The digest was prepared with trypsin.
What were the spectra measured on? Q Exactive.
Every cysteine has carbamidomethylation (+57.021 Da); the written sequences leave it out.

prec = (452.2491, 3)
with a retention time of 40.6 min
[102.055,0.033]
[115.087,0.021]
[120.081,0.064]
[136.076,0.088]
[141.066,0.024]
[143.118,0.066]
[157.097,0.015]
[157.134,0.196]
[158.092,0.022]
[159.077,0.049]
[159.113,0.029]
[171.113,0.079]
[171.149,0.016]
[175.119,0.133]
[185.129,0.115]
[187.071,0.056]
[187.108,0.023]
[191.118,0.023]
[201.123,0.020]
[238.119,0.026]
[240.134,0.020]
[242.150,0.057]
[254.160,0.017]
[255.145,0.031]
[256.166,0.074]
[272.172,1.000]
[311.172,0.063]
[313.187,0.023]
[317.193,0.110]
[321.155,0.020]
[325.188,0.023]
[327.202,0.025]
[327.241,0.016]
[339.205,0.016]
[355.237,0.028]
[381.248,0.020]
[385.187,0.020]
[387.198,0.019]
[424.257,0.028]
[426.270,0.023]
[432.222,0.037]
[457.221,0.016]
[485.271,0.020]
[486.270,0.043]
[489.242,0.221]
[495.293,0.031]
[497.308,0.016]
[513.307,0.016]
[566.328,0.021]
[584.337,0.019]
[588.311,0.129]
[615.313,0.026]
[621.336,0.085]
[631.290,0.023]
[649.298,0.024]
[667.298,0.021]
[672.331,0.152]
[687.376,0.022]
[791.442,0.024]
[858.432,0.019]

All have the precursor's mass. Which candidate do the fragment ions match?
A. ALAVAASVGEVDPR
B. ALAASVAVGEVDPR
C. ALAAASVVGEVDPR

Option A. Matched fragment ions of the b and y series: 13 for A, 11 for B and 11 for C.

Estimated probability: 0.99
Annotation: 272.17 = y2 | 157.13 = a2 | 672.33 = y6 | 175.12 = y1 | 185.13 = b2 | 171.11 = AV internal | 256.17 = b3 | 143.12 = AV-CO internal | 242.15 = AVA internal | 187.07 = GE internal | 159.08 = AS internal | 486.27 = y4 | 102.06 = imm. E | 255.15 = y2-NH3 | 159.11 = SV-CO internal | 355.24 = b4 | 615.31 = y5 | 141.07 = AS-H2O internal | 313.19 = AVAA internal | 187.11 = SV internal | 426.27 = b5 | 158.09 = y1-NH3 | 566.33 = b7-H2O | 387.20 = y3 | 858.43 = y8 | 584.34 = b7 | 254.16 = y2-H2O | 497.31 = b6 | 327.24 = a4 | 157.10 = VG internal
Likely co-fragmented peptide: FGPTTYVVGDAAR (3+, m/z 451.90): 317.19 = y3 | 432.22 = y4 | 489.24 = y5 | 588.31 = y6 | 687.38 = y7